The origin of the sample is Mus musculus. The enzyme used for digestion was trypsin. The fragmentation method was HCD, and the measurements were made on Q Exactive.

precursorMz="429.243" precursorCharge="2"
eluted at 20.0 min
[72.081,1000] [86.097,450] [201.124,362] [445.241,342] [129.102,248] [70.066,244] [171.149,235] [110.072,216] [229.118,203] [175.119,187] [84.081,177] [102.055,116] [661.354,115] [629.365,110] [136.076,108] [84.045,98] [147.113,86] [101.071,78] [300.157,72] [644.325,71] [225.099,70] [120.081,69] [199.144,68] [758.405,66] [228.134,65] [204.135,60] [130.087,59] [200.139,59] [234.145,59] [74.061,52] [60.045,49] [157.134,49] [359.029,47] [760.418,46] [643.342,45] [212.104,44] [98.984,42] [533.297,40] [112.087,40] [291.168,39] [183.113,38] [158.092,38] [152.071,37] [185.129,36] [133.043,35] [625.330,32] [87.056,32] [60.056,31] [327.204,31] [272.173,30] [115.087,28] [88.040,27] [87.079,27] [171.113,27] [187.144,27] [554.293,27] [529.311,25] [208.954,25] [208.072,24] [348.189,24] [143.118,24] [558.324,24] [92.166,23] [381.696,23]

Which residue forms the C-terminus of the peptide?
Lysine, K.

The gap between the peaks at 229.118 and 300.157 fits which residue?
Delta = 71.039; match: alanine (A) (residue mass 71.037).

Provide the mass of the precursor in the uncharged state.
856.471 Da = 2 × (m/z − 1.00728).

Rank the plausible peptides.
VEAIPNSK, 99%

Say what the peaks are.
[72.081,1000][immonium V] [86.097,450][immonium L/I] [201.124,362][a2] [445.241,342][y4] [129.102,248][y1-18] [70.066,244][immonium P] [171.149,235][unassigned] [110.072,216][unassigned] [229.118,203][b2] [175.119,187][unassigned] [84.081,177][immonium K-17] [102.055,116][immonium E] [661.354,115][unassigned] [629.365,110][y6] [136.076,108][unassigned] [84.045,98][immonium E-18] [147.113,86][y1] [101.071,78][unassigned] [300.157,72][b3] [644.325,71][unassigned] [225.099,70][unassigned] [120.081,69][unassigned] [199.144,68][unassigned] [758.405,66][y7] [228.134,65][unassigned] [204.135,60][unassigned] [130.087,59][y1-17] [200.139,59][unassigned] [234.145,59][y2] [74.061,52][unassigned] [60.045,49][immonium S] [157.134,49][internal AI-28] [359.029,47][unassigned] [760.418,46][unassigned] [643.342,45][unassigned] [212.104,44][internal PN] [98.984,42][unassigned] [533.297,40][unassigned] [112.087,40][unassigned] [291.168,39][unassigned] [183.113,38][unassigned] [158.092,38][unassigned] [152.071,37][unassigned] [185.129,36][internal AI] [133.043,35][unassigned] [625.330,32][unassigned] [87.056,32][immonium N] [60.056,31][unassigned] [327.204,31][unassigned] [272.173,30][unassigned] [115.087,28][unassigned] [88.040,27][unassigned] [87.079,27][unassigned] [171.113,27][unassigned] [187.144,27][unassigned] [554.293,27][unassigned] [529.311,25][unassigned] [208.954,25][unassigned] [208.072,24][unassigned] [348.189,24][y3] [143.118,24][unassigned] [558.324,24][y5] [92.166,23][unassigned] [381.696,23][unassigned]

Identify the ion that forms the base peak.
The identity of the m/z 72.081 peak is immonium V: the immonium ion of valine.

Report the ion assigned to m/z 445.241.
Peak m/z 445.241 -> y4: the last 4 residues (PNSK), charge 1+.